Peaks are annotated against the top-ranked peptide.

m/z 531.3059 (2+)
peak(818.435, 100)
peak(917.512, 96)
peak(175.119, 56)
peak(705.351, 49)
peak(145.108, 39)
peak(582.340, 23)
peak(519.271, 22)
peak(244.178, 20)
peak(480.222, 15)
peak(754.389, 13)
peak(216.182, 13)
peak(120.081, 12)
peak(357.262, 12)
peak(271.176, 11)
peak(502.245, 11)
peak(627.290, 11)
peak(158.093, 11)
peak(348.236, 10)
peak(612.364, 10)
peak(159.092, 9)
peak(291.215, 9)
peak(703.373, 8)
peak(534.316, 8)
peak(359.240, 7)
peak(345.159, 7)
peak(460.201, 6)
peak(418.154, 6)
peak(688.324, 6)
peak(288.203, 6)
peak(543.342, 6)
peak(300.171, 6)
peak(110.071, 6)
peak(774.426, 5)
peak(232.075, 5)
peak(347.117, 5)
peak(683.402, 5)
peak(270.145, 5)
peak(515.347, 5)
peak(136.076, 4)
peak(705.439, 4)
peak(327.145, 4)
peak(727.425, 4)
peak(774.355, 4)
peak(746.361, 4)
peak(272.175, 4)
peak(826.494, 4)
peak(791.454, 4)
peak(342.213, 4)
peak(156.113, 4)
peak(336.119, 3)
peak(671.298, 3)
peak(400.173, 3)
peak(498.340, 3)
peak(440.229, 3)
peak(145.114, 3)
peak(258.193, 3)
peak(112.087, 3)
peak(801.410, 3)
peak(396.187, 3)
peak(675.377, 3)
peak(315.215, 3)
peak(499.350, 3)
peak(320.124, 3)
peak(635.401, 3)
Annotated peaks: 175.12 -> y1 | 288.20 -> y2 | 359.24 -> y3 | 519.27 -> y4 | 705.35 -> y5 | 818.44 -> y6 | 244.18 -> b1 | 357.26 -> b2 | 543.34 -> b3 | 703.37 -> b4 | 158.09 -> y1-NH3 | 271.18 -> y2-NH3 | 342.21 -> y3-NH3 | 502.25 -> y4-NH3 | 688.32 -> y5-NH3 | 801.41 -> y6-NH3 | 216.18 -> a1 | 515.35 -> a3 | 675.38 -> a4 | 232.08 -> int(C[Carbamidomethyl]A) | 272.18 -> int(LW-CO) | 300.17 -> int(LW) | 345.16 -> int(C[Carbamidomethyl]AL) | 347.12 -> int(WC[Carbamidomethyl]) | 418.15 -> int(WC[Carbamidomethyl]A) | 460.20 -> int(LWC[Carbamidomethyl]) | 112.09 -> imm(R-NH3) | 159.09 -> imm(W) | 145.11 -> cleaved tag
Ranked matches:
1) [iTRAQ4plex]-VLWC[Carbamidomethyl]ALR (99%)
Modified residues: an iTRAQ 4-plex tag on the N-terminus and carbamidomethylation on C4 | Precursor error: -0.1 ppm | Share of listed intensity explained: 60% | Bond coverage: 6 of 6 | From protein: GDP-Man:Man(3)GlcNAc(2)-PP-Dol alpha-1,2-mannosyltransferase (Alg11, Q3TZM9) | Protein positions: 81-87 | Species: Mus musculus | Measured neutral mass: 1060.597 Da

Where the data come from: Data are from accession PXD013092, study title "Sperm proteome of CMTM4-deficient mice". Species sampled: Mus musculus. Sample conditions: material: sperm; itraq mix: Cmtm4 knockout and wild type. Enzyme used for proteolysis: trypsin. These spectra were measured on Q Exactive.